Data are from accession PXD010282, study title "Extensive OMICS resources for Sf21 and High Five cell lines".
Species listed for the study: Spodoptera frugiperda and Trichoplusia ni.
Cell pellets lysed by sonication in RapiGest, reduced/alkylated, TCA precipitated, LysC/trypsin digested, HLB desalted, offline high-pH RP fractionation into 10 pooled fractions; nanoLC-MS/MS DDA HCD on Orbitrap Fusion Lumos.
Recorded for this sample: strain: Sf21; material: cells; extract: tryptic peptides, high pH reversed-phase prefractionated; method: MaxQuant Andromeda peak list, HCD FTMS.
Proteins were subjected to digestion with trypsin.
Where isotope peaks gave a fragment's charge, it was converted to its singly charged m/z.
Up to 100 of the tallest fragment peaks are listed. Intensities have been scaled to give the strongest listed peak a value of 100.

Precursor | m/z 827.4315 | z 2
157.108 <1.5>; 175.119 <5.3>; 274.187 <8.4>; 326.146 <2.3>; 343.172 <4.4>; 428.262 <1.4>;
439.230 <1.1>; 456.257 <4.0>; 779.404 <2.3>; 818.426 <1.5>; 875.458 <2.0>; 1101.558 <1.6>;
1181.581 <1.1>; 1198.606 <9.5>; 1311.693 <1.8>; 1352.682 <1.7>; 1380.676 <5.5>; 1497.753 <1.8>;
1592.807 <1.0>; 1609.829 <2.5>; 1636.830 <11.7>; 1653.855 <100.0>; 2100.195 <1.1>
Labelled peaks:
1653.855,prec
1198.606,y12
274.187,y2
1380.676,b14
175.119,y1
343.172,b3
456.257,b4
779.404,b7
326.146,b3-NH3
875.458,y9
1311.693,y13
1497.753,y15
1352.682,a14
1101.558,y11
157.108,y1-H2O
818.426,prec-H2O^2
428.262,a4
1181.581,y12-NH3
439.230,b4-NH3
Best hit: RGEIPPELSGTGGEVR - fairly confident
Elemental formula: C69H116N22O25; Calculated monoisotopic mass: 1652.8482 Da; Intensity explained: 91%; Bond coverage: 7 of 15; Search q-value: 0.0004